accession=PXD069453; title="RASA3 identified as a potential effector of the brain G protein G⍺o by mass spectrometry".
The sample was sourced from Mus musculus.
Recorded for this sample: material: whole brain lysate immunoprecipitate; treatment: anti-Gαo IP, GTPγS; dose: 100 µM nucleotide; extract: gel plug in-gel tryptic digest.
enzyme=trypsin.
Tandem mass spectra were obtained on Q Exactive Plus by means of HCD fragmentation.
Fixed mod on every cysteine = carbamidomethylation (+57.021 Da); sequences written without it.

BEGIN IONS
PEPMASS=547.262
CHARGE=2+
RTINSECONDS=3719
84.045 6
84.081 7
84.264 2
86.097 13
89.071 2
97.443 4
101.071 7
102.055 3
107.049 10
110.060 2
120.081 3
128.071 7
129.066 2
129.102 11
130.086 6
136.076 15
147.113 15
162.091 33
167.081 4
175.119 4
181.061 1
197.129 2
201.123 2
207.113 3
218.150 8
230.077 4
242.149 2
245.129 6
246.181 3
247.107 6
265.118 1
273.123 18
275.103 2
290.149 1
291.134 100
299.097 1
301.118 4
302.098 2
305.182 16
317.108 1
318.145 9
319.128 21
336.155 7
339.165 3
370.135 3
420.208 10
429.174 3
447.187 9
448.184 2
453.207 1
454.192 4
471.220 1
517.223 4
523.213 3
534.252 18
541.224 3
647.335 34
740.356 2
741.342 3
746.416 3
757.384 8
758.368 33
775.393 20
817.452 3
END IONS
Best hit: [+26.0157]-EYQLNDSAK
ID confidence: 0.85
Modifications: an acetaldehyde adduct on the N-terminus
Theoretical neutral mass: 1092.5088 Da
Cleavages seen: 7 of 8
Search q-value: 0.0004
Protein match: Guanine nucleotide-binding protein G(o) subunit alpha (Gnao1, P18872)
Position in protein: 146-154
Organism: Mus musculus
Observed mass: 1092.509 Da
Stretches of unproven order: E1-Y2
Ions assigned:
y1 +K: 147.113
y2 +A: 218.150
y3 +S: 305.182
y4 +D: 420.208
y5 +N: 534.252
y6 +L: 647.335
y7 +Q: 775.393
b2 +[+26.0157]-EY: 319.128
b3 +Q: 447.187
y1-H2O: 129.102
y1-NH3: 130.086
y2-NH3: 201.123
y5-NH3: 517.223
y7-H2O: 757.384
y7-NH3: 758.368
b2-H2O: 301.118
b3-H2O: 429.174
a1: 128.071
a2: 291.134
internal-ND: 230.077
internal-QL: 242.149
internal-NDS-H2O: 299.097
internal-NDS: 317.108
internal-QLND: 471.220
Imm-E-H2O: 84.045
Imm-K-NH3: 84.081
Imm-L/I: 86.097
Imm-Q: 101.071
Imm-E: 102.055
Imm-Y: 136.076